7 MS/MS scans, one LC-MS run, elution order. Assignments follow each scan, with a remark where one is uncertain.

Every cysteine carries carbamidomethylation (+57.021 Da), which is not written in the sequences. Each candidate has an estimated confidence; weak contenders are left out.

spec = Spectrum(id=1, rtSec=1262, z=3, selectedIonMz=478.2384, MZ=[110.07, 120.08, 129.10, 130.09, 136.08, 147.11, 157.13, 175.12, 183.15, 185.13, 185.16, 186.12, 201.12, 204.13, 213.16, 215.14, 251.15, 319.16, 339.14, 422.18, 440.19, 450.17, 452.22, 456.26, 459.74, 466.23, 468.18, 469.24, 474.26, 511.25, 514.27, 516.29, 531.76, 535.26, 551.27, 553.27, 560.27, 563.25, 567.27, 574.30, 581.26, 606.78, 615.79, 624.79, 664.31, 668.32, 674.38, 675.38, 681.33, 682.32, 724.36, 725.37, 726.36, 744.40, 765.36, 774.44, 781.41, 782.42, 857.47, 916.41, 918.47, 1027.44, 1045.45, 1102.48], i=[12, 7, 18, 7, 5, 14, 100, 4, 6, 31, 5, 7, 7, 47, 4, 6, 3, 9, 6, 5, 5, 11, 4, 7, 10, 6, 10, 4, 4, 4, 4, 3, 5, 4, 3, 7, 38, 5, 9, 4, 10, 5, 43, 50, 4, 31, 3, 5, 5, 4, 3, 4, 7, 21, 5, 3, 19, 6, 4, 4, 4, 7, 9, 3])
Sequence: ALEGGSHITTFDGK [99%]
Theoretical neutral mass: 1431.6994 Da | Bond coverage: 12 of 13 | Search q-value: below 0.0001
Identified fragments: [(157.13, "a2"), (624.79, "y12²⁺"), (204.13, "y2"), (615.79, "y12-H2O²⁺"), (560.27, "y11²⁺"), (185.13, "b2"), (668.32, "y6"), (781.41, "y7"), (129.10, "y1-H2O"), (147.11, "y1"), (110.07, "imm(H)"), (459.74, "y8²⁺"), (319.16, "y3"), (567.27, "y5"), (130.09, "y1-NH3"), (186.12, "y2-H2O"), (120.08, "imm(F)"), (466.23, "y4"), (215.14, "internal IT"), (339.14, "internal GGSH"), (681.33, "y13²⁺"), (531.76, "y10²⁺"), (918.47, "y8"), (551.27, "y11-H2O²⁺"), (251.15, "internal HI")]

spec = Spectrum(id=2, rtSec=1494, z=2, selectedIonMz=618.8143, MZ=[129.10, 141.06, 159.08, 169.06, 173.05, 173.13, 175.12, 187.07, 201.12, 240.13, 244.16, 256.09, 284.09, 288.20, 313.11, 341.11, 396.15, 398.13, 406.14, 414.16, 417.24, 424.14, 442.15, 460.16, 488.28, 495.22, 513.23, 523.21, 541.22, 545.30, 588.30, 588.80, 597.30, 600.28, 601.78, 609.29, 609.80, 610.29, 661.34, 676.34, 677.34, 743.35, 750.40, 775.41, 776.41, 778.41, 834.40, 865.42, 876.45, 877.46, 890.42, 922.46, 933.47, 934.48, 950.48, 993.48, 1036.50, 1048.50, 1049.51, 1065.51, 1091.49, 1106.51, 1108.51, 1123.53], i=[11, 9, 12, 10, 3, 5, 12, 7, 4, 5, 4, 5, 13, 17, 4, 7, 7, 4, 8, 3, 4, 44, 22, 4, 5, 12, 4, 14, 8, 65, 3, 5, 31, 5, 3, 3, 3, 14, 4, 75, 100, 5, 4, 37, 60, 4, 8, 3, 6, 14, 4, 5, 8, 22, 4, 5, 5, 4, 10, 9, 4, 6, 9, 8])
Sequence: ISNFNNALESK [70%]
Identified fragments: [(610.29, "precursor-NH3²⁺"), (129.10, "y1-H2O"), (1123.53, "y10"), (1106.51, "y10-NH3"), (1036.50, "y9"), (922.46, "y8"), (173.13, "a2"), (743.35, "b7-H2O"), (201.12, "b2"), (661.34, "y6"), (609.80, "precursor-H2O²⁺")]

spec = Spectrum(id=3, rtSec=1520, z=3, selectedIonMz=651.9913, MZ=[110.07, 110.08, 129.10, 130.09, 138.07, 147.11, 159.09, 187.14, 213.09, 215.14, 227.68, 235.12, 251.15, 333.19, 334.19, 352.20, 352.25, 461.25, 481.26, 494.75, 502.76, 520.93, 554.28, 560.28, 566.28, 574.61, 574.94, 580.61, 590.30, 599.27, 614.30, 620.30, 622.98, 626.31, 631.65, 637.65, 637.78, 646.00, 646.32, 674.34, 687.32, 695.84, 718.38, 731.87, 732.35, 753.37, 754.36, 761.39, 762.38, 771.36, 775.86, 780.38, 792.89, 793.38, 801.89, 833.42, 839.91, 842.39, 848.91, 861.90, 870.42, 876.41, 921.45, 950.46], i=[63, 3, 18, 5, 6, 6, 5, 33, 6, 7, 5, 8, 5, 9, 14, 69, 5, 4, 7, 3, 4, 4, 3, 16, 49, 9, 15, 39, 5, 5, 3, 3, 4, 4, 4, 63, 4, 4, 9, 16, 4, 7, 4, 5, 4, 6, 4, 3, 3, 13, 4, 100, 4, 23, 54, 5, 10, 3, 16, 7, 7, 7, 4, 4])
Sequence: TLHPDLGTDK(carb)DKEQWK [55%]; TLHPDLGTDKDK(carb)EQWK [30%]
Identified fragments under the best match: [(352.20, "b3"), (110.07, "imm(H)"), (801.89, "y13²⁺"), (580.61, "y14³⁺"), (187.14, "a2"), (793.38, "y13-NH3²⁺"), (129.10, "y1-H2O"), (674.34, "b12-NH3²⁺"), (560.28, "y8²⁺"), (334.19, "b3-H2O"), (646.32, "precursor-NH3³⁺"), (333.19, "y2"), (235.12, "internal HP"), (215.14, "b2"), (695.84, "y11²⁺"), (870.42, "y14²⁺"), (861.90, "y14-NH3²⁺"), (753.37, "y12²⁺"), (147.11, "y1"), (213.09, "internal PD"), (130.09, "y1-NH3"), (590.30, "y4"), (833.42, "y6"), (251.15, "internal LH"), (599.27, "internal PDLGTD"), (159.09, "imm(W)"), (792.89, "y13-H2O²⁺"), (950.46, "b9"), (646.00, "precursor-H2O³⁺"), (718.38, "y5"), (502.76, "y7²⁺"), (461.25, "y3")]

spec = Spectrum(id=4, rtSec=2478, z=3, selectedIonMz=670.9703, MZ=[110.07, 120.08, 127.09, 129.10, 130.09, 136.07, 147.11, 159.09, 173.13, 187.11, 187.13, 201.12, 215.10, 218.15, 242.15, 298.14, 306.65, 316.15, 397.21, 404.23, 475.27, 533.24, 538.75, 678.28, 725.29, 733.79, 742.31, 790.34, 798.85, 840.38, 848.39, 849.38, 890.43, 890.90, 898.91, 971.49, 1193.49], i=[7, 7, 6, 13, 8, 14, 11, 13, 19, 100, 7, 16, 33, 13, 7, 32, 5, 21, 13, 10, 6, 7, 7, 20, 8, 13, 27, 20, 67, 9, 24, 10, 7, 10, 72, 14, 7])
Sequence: DVTVLQNTDGNNNEAWAK plus a sodium ion in place of a proton (+21.982 Da), site not determined [90%]
Identified fragments: [(187.11, "a2"), (898.91, "y16²⁺"), (798.85, "y14²⁺"), (215.10, "b2"), (298.14, "b3-H2O"), (742.31, "y13²⁺"), (848.39, "y15²⁺"), (316.15, "b3"), (790.34, "y14-NH3²⁺"), (678.28, "y12²⁺"), (201.12, "y2-NH3"), (733.79, "y13-NH3²⁺"), (397.21, "b4-H2O"), (218.15, "y2"), (129.10, "y1-H2O"), (159.09, "imm(W)"), (147.11, "y1"), (404.23, "y3"), (130.09, "y1-NH3"), (242.15, "internal LQ"), (475.27, "y4")]

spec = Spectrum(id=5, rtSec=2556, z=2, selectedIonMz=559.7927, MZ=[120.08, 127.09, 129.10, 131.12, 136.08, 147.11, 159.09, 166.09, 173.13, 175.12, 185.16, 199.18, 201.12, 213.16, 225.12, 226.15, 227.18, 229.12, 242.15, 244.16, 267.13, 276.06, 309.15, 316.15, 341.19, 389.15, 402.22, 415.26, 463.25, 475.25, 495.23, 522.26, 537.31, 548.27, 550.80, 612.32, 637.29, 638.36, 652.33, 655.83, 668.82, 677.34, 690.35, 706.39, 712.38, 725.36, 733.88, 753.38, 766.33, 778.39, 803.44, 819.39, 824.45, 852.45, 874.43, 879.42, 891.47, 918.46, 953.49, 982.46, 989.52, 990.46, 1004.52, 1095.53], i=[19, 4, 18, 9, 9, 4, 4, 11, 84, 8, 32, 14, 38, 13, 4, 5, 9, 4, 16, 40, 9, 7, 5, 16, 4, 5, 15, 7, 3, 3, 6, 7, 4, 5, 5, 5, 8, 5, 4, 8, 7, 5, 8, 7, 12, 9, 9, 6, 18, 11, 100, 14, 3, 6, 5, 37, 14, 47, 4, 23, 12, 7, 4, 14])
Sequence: SLDPSRPVTF [99%]
Theoretical neutral mass: 1117.5768 Da | Bond coverage: 7 of 9 | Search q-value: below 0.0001
Identified fragments: [(803.44, "y7"), (173.13, "a2"), (918.46, "y8"), (201.12, "b2"), (120.08, "imm(F)"), (316.15, "b3"), (402.22, "y7²⁺"), (166.09, "y1"), (267.13, "y2"), (706.39, "y6"), (753.38, "b7"), (852.45, "b8"), (229.12, "internal LD"), (537.31, "internal PSRPV"), (463.25, "y4")]

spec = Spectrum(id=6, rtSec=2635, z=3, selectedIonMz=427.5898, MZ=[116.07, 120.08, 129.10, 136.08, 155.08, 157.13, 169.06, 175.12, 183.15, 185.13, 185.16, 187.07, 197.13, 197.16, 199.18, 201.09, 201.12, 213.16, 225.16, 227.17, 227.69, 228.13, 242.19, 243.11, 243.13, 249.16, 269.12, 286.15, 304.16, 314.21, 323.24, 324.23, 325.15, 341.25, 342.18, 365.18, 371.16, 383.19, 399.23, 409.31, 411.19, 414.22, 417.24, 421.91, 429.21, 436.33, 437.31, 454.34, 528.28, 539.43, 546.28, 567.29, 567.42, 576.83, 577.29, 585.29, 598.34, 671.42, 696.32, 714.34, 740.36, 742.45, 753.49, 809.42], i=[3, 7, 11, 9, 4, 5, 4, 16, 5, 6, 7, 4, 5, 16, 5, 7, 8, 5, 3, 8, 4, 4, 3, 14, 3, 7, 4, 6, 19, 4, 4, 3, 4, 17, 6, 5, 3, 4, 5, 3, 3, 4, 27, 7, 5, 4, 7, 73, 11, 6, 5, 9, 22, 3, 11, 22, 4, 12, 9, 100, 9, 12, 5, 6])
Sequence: KLVILEGE(-h2o)LER [75%]; KLVILEGELE(-h2o)R [15%]
Identified fragments under the best match: [(714.34, "y6"), (454.34, "b4"), (417.24, "y3"), (567.42, "b5"), (585.29, "y5"), (304.16, "y2"), (341.25, "b3"), (175.12, "y1"), (528.28, "y4"), (696.32, "y6-H2O"), (567.29, "y5-H2O"), (227.17, "internal IL"), (421.91, "precursor-NH3³⁺"), (437.31, "b4-NH3"), (185.16, "internal LV-CO"), (809.42, "y7-H2O"), (539.43, "a5"), (286.15, "y2-H2O"), (399.23, "y3-H2O"), (199.18, "internal IL-CO"), (213.16, "internal LV"), (753.49, "b7"), (436.33, "b4-H2O"), (414.22, "y7²⁺"), (323.24, "b3-H2O"), (187.07, "internal EG"), (169.06, "internal GE(-h2o)"), (576.83, "y10²⁺"), (242.19, "b2"), (324.23, "b3-NH3"), (225.16, "b2-NH3"), (243.13, "internal LE")]

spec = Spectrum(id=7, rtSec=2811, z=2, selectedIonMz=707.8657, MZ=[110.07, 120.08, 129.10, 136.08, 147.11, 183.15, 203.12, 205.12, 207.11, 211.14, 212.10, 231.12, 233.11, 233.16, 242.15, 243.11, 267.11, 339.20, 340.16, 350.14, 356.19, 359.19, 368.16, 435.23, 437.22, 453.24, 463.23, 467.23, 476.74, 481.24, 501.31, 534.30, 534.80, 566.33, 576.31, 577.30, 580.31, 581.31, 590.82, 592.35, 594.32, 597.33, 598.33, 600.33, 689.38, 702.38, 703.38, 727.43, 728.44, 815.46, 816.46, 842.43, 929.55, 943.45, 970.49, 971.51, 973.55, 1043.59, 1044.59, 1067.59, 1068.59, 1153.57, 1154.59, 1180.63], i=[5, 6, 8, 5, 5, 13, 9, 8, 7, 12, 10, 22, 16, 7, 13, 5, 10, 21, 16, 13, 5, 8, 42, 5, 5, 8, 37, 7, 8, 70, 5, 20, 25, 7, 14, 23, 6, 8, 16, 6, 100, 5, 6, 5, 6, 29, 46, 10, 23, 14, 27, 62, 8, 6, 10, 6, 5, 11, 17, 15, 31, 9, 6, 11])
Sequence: AYPLQPEDVNLR [65%]
Identified fragments: [(842.43, "y7"), (590.82, "y10²⁺"), (1180.63, "y10"), (970.49, "y8"), (476.74, "y8-H2O²⁺"), (207.11, "a2"), (598.33, "y5-H2O"), (136.08, "imm(Y)"), (501.31, "y4")]

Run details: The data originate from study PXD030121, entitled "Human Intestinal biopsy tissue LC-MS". Biological source: Homo sapiens. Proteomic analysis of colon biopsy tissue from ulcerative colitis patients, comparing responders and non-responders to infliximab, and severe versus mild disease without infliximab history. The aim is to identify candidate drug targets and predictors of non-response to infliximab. Peptides were produced with trypsin as the protease. The instrument was Orbitrap Exploris 480, and the fragmentation method was HCD.